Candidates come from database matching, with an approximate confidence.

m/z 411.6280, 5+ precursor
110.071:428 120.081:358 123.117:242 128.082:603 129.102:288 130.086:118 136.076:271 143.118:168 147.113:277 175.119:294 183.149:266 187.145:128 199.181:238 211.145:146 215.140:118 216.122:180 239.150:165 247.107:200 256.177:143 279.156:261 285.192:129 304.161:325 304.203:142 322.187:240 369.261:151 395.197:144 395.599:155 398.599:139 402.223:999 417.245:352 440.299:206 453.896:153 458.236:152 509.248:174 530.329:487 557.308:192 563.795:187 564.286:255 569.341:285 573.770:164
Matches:
1. VRLAELLLEHDAHPNAAGK | confident
Mods: none
Molecular formula: C90H148N28O27
Calculated mass: 2053.1069 Da
Mass error: -1.6 ppm
Share of listed intensity explained: 34%
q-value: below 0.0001
Order not shown by the fragments: V1-R2, H10-H13, P14-G18
Ion assignments: immonium H 110.071, b2-NH3^2 120.081, y1-H2O 129.102, y1-NH3 130.086, y1 147.113, b2-NH3 239.150, b2 256.177, y6^2 279.156, b3 369.261, b4 440.299, y13^3 458.236, y10^2 509.248, y6 557.308, b5 569.341, y11^2 573.770

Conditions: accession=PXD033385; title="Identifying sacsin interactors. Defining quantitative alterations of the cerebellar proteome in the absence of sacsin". The study's record names Homo sapiens and Mus musculus. Sample details: strain: C57BL/6; material: cerebellum; genotype: Sacs knockout; extract: whole tissue lysate (8 M urea); method: Orbitrap Exploris 480. Proteins were subjected to digestion with trypsin. Acquired with HCD fragmentation.